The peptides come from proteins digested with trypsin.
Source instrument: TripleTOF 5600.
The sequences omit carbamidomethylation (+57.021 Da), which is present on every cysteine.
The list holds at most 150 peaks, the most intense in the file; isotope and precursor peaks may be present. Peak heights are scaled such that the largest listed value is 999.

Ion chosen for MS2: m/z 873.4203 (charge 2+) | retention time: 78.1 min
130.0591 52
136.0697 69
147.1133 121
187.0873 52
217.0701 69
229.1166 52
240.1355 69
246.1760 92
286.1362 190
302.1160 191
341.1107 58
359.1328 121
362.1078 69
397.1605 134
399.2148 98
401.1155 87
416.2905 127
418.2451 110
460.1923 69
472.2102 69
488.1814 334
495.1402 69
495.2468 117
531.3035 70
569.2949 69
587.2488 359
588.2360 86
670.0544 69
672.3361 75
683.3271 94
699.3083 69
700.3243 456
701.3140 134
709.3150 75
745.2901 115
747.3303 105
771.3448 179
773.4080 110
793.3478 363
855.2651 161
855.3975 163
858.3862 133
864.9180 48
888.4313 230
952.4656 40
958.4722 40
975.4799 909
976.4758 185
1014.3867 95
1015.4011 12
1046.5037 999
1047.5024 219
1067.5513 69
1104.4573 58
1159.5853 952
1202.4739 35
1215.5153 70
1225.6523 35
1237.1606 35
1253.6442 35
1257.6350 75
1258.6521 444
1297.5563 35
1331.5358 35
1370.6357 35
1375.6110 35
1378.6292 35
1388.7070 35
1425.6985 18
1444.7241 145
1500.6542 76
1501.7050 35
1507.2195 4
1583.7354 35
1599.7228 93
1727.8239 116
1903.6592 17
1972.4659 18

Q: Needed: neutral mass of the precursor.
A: Multiplying (m/z − 1.00728) by 2 gives a neutral mass of 1744.826 Da.

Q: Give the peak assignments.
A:
y1+ +K: 147.11
y2+ +V: 246.18
y4+ +GL: 416.29
y5+ +D: 531.30
y7+ +NQ: 773.41
y8+ +D: 888.43
y9+ +S: 975.48
y10+ +A: 1046.50
y11+ +L: 1159.59
y12+ +V: 1258.65
y14+ +GE: 1444.72
b2+ +DW: 302.12
b3+ +G: 359.13
b4+ +E: 488.18
b5+ +V: 587.25
b6+ +L: 700.32
b8+ +AS: 858.39
b11+ +DNQ: 1215.52
b14+ +DGL: 1500.65
b15+ +V: 1599.72
prec-NH3++: 864.92
int. EV: 229.12
int. GEV: 286.14
y9+ 13C: 976.48
y10+ 13C: 1047.50

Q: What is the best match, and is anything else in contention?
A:
- DWGEVLASDNQDGLVK (prob. 0.99)

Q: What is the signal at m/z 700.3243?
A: The annotation at m/z 700.3243 is b6+, which stands for the first 6 residues (DWGEVL), charge 1+.